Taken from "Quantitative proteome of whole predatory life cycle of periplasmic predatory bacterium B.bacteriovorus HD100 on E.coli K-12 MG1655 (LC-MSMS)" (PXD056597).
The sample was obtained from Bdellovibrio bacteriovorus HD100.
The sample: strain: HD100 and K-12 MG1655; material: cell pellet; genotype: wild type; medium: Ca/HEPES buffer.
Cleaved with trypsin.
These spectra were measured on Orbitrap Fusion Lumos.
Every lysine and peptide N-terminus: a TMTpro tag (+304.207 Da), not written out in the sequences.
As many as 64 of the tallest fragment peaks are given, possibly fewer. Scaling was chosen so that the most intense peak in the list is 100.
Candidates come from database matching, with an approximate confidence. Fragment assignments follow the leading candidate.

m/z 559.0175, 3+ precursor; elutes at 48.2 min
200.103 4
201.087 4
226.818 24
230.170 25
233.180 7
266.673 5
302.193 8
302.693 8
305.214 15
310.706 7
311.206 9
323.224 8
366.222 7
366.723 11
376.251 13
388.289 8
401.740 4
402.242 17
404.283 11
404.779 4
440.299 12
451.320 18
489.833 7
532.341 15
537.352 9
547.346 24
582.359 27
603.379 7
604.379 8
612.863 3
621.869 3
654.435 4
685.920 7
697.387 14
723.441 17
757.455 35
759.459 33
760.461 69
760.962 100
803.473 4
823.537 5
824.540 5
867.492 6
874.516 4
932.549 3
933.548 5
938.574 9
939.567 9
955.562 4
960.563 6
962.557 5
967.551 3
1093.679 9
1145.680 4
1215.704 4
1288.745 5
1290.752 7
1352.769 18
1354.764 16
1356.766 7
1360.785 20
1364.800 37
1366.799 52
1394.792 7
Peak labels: 451.320 (y1) | 582.359 (y2) | 697.387 (y3) | 867.492 (y5) | 376.251 (b1) | 404.779 (b2^2+) | 440.299 (b3^2+) | 489.833 (b4^2+) | 1093.679 (b5) | 547.346 (b5^2+) | 612.863 (b6^2+) | 305.214 (cleaved tag)
Proposed sequence: AKAVDMK
Match confidence: 0.99
Error: -0.8 ppm
Backbone bonds with an ion: 6 of 6
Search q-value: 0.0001